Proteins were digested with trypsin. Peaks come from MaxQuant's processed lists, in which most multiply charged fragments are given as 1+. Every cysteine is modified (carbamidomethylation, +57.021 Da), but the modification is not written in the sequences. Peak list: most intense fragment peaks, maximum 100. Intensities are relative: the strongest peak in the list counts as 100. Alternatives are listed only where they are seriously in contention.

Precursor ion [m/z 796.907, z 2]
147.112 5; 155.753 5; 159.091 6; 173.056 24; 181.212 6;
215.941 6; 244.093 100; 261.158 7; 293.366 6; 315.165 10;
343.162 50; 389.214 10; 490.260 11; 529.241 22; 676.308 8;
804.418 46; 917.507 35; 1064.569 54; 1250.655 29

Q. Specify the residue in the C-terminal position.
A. It is lysine (K).

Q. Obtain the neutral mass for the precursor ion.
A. That works out to 1591.799 Da: (m/z − 1.00728) × 2.

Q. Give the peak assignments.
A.
- y_1, 147.112
- y_2, 261.158
- y_4, 389.214
- y_5, 490.260
- y_8, 804.418
- y_9, 917.507
- y_10, 1064.569
- y_11, 1250.655
- b_1, 173.056
- b_2, 244.093
- b_3, 343.162
- b_4, 529.241
- b_5, 676.308
- a_3, 315.165
- Imm-W, 159.091

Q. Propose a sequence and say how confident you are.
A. [Carbamyl]-EAVWFLSNITAGNK (confidence 90%)

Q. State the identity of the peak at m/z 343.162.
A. Peak at m/z 343.162, assigned b_3: the first 3 residues (EAV), charge 1+.

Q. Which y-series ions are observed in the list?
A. y1, y2, y4, y5, y8, y9, y10 and y11.